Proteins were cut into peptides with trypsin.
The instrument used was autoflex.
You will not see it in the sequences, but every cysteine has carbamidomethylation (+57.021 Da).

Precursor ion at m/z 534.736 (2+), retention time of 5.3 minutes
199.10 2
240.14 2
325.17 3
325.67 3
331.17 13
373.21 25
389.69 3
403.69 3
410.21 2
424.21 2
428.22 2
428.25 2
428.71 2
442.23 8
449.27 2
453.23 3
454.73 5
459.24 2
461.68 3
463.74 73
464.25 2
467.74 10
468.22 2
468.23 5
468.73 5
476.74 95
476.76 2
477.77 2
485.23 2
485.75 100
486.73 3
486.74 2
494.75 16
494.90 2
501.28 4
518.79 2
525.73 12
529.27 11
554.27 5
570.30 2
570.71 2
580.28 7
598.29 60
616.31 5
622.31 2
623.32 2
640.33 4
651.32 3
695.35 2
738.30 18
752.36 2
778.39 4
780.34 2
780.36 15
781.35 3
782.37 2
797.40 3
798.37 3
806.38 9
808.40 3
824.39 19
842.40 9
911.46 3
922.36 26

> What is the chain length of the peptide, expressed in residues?
Length: 9 residues.

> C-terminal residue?
The residue is lysine (K).

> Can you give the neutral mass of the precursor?
In daltons, 1067.457, from (m/z − 1.00728) × 2.

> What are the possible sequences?
SSRPTS(ph)PEK (confidence 99%)

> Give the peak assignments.
  485.75 precursor-H3PO4^2
  598.29 b6-H3PO4
  922.36 b8
  373.21 y3
  824.39 b8-H3PO4
  738.30 y6
  331.17 b3
  525.73 precursor-H2O^2
  529.27 b5
  442.23 y4-H3PO4
  640.33 y6-H3PO4
  461.68 b8^2
  695.35 b7-H3PO4
  410.21 b4-H2O
  428.22 b4

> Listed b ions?
b3, b4, b5 and b8.